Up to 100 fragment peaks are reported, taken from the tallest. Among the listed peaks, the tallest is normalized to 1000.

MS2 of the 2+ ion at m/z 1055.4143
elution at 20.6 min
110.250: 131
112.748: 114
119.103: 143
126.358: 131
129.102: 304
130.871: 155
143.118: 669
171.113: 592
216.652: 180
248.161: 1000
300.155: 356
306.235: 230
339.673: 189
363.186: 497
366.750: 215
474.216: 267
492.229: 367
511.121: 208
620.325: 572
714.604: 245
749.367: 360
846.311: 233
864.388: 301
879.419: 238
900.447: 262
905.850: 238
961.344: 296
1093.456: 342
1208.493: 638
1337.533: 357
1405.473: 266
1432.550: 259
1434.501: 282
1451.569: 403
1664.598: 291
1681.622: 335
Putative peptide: GLEEDDNEDDNDEKEDTK
Confidence in the match: very strong, 99%
Other candidates: none found
Monoisotopic mass: 2108.8142 Da
Precursor mass error: -0.1 ppm
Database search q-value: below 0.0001
Precursor neutral mass: 2108.814 Da
Order not fixed by the main ion series: G1-L2, D10-N11, T17-K18
Fragment annotation: y1-H2O = 129.102; a2 = 143.118; b2 = 171.113; y2 = 248.161; b3 = 300.155; y3 = 363.186; y4-H2O = 474.216; y4 = 492.229; y5 = 620.325; y6 = 749.367; y7 = 864.388; y15++ = 905.850; y16-H2O++ = 961.344; y9 = 1093.456; y10 = 1208.493; y11 = 1337.533; y12 = 1451.569; y14-NH3 = 1664.598; y14 = 1681.622

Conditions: Sample organism: Prevotella intermedia ATCC 25611 = DSM 20706. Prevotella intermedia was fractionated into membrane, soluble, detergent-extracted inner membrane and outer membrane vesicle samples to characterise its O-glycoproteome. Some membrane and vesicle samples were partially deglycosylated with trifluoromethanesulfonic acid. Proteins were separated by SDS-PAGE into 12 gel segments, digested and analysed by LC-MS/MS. Sample details: strain: ATCC 25611. The protease used was trypsin. Acquisition instrument: Orbitrap Fusion Lumos.